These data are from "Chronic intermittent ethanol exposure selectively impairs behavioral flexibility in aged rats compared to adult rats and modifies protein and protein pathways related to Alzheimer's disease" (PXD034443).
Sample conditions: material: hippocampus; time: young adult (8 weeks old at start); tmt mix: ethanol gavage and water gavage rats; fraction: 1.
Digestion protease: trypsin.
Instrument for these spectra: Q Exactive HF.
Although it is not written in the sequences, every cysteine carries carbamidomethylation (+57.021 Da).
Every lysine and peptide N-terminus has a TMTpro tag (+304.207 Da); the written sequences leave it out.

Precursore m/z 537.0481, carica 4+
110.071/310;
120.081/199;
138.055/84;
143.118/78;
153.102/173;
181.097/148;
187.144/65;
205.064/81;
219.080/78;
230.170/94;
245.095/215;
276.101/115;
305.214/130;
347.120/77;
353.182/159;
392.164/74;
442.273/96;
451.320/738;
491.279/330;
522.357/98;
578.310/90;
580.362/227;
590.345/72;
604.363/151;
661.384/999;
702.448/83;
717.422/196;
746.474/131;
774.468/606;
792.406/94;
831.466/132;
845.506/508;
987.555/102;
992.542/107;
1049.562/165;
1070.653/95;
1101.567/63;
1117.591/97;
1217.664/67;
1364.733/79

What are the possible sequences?
- ADIGIAM(+15.99)GISGSDVSK, confident, 99%

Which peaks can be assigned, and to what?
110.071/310 ?;
120.081/199 ?;
138.055/84 ?;
143.118/78 ?;
153.102/173 ?;
181.097/148 ?;
187.144/65 ?;
205.064/81 int(M(+15.99)G);
219.080/78 int(AM(+15.99));
230.170/94 ?;
245.095/215 ?;
276.101/115 int(AM(+15.99)G);
305.214/130 cleaved tag;
347.120/77 int(SGSD);
353.182/159 ?;
392.164/74 ?;
442.273/96 ?;
451.320/738 y1;
491.279/330 b2;
522.357/98 ?;
578.310/90 ?;
580.362/227 ?;
590.345/72 ?;
604.363/151 b3;
661.384/999 b4;
702.448/83 ?;
717.422/196 ?;
746.474/131 a5;
774.468/606 b5;
792.406/94 ?;
831.466/132 ?;
845.506/508 b6;
987.555/102 ?;
992.542/107 b7;
1049.562/165 b8;
1070.653/95 ?;
1101.567/63 ?;
1117.591/97 ?;
1217.664/67 ?;
1364.733/79 ?